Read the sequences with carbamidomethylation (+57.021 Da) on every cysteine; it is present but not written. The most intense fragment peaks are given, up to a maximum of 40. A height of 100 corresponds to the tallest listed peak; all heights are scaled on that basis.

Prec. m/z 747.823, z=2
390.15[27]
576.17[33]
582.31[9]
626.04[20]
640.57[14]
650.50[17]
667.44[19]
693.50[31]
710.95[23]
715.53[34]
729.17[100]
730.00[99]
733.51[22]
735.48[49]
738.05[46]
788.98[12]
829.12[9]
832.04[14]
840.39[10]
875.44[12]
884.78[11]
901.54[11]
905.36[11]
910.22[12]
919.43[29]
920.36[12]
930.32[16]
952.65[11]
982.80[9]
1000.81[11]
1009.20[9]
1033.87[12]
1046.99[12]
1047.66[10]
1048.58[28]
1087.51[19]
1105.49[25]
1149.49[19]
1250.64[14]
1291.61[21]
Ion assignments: y3 (390.15), b5 or y4 (576.17), y10 2+ (626.04), y7-H2O or b8-H2O (901.54), y7 or b8 (919.43), y8 (1048.58), b9-H2O (1087.51), b9 (1105.49), y9 (1149.49), y10 (1250.64), b10 (1291.61)
Rank 1: DETTEDDLWWGK
Conf.: very high
Molecular formula: C66H91N15O25 | Calculated mass: 1493.6311 Da | Explained intensity: 27% | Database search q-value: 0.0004

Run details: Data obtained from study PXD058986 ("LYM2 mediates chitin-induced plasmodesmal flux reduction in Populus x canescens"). organism=Populus tremula x Populus alba. The study asks whether poplar LYM2 paralogs and PcLYM2-2 splice variants are made as proteins and bind chitin. Leaf protein extracts of soil-grown grey poplar were enriched on chitin magnetic beads, and the pull-downs were separated by SDS-PAGE, digested in-gel and analysed by LC-MS/MS; there is no control group. Cleavage enzyme: trypsin. Acquisition instrument: LTQ Orbitrap Velos. Expect fragment mass errors of up to 0.5 m/z.